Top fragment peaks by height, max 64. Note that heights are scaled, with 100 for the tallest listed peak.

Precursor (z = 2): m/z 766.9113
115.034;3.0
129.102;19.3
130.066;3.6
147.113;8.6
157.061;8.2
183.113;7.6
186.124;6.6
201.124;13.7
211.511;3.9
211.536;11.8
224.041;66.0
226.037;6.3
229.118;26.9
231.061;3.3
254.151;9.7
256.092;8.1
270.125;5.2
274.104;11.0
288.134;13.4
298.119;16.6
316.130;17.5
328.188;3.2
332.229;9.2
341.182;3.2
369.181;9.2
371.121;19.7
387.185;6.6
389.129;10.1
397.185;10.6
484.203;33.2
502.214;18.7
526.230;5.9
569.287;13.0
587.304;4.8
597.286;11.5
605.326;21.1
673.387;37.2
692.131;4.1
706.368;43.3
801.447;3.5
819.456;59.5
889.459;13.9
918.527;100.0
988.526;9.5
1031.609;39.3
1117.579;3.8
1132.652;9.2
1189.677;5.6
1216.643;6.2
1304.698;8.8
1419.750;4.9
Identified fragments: 147.113 -> y1 +K, 332.229 -> y3 +GK, 605.326 -> y6 +GSE, 706.368 -> y7 +T, 819.456 -> y8 +L, 918.527 -> y9 +V, 1031.609 -> y10 +I, 1132.652 -> y11 +T, 1189.677 -> y12 +G, 1304.698 -> y13 +D, 229.118 -> b2 +LD, 502.214 -> b5 +DGT, 129.102 -> y1-H2O, 801.447 -> y8-H2O, 484.203 -> b5-H2O, 597.286 -> b6-H2O, 201.124 -> a2, 186.124 -> int. GK, 231.061 -> int. DD, 256.092 -> int. DGT-H2O, 274.104 -> int. DGT, 387.185 -> int. DGTI, 389.129 -> int. DDGT
Match: LDDGTIVLTGSEGKK
Posterior probability: 99%
PTMs: none
Molecular formula: C65H113N17O25
Explained intensity: 60%
Bond coverage: 10 of 14
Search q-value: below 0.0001
Protein: Ferredoxin--NADP reductase 1 (ycgT, O31475)
Position in protein: 96-110
Taxon: Bacillus subtilis
Observed mass: 1531.808 Da
Order not fixed by the main ion series: L1-D2, G10-E12, G13-K14

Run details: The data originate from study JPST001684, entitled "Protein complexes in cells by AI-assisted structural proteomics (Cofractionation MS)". Source organism: Bacillus subtilis subsp. subtilis str. 168. Experimental condition: strain: 168. The peptides result from digestion with trypsin. Spectra from Q Exactive.